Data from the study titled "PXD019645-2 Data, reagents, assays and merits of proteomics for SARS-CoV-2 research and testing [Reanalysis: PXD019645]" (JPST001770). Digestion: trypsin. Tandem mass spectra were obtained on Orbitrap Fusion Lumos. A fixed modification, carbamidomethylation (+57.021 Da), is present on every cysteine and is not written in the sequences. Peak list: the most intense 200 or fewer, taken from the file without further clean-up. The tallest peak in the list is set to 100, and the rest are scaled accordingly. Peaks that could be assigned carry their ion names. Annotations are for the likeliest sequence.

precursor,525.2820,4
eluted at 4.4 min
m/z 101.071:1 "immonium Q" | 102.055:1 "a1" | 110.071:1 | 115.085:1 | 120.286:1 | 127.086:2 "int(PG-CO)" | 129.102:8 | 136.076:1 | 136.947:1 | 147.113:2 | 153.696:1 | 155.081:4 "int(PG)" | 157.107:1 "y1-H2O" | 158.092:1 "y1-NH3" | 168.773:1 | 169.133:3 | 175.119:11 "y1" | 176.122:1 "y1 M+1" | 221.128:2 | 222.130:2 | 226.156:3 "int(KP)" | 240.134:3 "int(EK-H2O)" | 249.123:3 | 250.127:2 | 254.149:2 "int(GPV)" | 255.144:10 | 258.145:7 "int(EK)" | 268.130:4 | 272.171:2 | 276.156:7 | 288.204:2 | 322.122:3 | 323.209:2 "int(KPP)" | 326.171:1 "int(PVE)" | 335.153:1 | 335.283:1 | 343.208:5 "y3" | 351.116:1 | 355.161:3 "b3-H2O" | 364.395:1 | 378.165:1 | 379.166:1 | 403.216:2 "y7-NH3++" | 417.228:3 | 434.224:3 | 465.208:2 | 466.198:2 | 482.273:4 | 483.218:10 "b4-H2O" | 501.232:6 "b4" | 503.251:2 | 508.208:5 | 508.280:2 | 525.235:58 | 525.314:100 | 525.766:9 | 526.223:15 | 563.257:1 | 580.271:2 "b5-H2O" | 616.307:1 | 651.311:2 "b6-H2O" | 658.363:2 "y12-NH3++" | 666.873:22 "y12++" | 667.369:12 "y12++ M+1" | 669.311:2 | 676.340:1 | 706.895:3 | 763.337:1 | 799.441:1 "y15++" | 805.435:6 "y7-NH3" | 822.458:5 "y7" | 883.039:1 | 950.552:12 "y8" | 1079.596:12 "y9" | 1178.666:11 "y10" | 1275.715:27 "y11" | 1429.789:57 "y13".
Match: EDKQPAPGPVEKPPREPAR
ID confidence: almost certain
Lower-ranked matches: -
Theoretical neutral mass: 2097.0967 Da; Precursor mass error: +1.0 ppm; Order not fixed by the main ion series: E1-Q4, P5-A6, P13-E16, P17-A18